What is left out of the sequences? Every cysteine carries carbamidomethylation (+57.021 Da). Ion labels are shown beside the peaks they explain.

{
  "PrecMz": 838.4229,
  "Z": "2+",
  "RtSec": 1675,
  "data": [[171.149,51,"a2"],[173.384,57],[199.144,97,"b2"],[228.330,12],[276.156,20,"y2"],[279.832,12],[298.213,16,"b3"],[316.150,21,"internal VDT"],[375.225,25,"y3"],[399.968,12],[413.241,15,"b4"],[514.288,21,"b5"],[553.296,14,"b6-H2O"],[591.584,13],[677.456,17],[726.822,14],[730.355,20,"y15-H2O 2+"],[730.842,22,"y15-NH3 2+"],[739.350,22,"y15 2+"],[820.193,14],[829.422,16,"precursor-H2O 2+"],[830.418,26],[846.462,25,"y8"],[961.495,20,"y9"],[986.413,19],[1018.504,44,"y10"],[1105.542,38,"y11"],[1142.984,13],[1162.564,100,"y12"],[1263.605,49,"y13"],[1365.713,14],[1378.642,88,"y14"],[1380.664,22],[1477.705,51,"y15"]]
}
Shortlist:
  VVVDTGSGDGTVDVVEK, probability 99%
Modified residues: none; Molecular formula: C70H118N18O29; Matched intensity: 76%; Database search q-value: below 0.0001; Protein's organism: Ferrimicrobium acidiphilum; Order not shown by the fragments: G10-V14, E16-K17

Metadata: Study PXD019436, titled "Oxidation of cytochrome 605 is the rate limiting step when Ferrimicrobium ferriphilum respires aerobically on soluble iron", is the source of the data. The sample was taken from Ferrimicrobium acidiphilum DSM 19497. The sample: strain: DSM 19497; material: cells. The digestion used trypsin. Fragment spectra were generated by HCD and measured on Orbitrap Fusion.